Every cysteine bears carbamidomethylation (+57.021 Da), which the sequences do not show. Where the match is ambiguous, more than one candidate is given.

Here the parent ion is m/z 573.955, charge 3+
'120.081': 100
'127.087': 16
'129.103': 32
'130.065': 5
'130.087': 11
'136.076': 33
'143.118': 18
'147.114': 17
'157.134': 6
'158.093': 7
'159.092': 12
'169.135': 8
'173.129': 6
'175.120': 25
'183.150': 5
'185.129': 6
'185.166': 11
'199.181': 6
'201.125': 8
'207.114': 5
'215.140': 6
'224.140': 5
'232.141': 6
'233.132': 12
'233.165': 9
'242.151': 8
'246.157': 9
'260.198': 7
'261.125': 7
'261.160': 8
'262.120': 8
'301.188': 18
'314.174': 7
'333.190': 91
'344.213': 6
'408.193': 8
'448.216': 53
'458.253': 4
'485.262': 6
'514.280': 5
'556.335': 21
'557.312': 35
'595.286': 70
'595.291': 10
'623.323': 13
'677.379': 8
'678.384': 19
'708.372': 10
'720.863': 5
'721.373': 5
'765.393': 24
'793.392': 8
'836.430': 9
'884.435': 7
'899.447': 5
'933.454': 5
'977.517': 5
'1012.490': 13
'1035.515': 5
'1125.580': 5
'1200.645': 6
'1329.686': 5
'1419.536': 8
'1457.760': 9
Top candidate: KSPYFFNAGLFN(+0.98)TGR [99%]
Modified residues: deamidation on N12 | Calculated monoisotopic mass: 1718.8417 Da | Bonds covered: 9 of 14 | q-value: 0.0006 | Order taken from the database: K1-F5, F6-N7
Marked peaks:
ion	m/z
Imm-F	120.081
Imm-Y	136.076
y1-NH3	158.093
y1	175.120
y2	232.141
internal PY-CO	233.132
internal LF-CO	233.165
internal AGL	242.151
internal PY	261.125
internal LF	261.160
internal FN	262.120
y3	333.190
internal PYF	408.193
y4	448.216
y5	595.286
b5	623.323
y6	708.372
y7	765.393
y8	836.430
b7	884.435
y9-NH3	933.454
b9	1012.490
b10	1125.580

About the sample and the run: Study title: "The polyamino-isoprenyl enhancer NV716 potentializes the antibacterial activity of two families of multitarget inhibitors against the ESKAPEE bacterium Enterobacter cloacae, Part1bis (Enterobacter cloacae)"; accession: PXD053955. The sample is from Enterobacter cloacae. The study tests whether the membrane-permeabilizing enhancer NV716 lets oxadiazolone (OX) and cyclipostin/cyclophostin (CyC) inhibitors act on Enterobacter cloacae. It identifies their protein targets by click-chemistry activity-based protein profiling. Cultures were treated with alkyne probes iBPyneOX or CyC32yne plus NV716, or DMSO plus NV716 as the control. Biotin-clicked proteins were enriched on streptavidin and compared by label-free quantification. Recorded for this sample: strain: ATCC 23355; material: cell lysate; extract: streptavidin enrichment of click-labelled proteins. Proteins were subjected to digestion with trypsin. Acquisition was done on Q Exactive Plus. Multiply charged fragments may be listed at their singly charged m/z, since the data were charge-deconvoluted.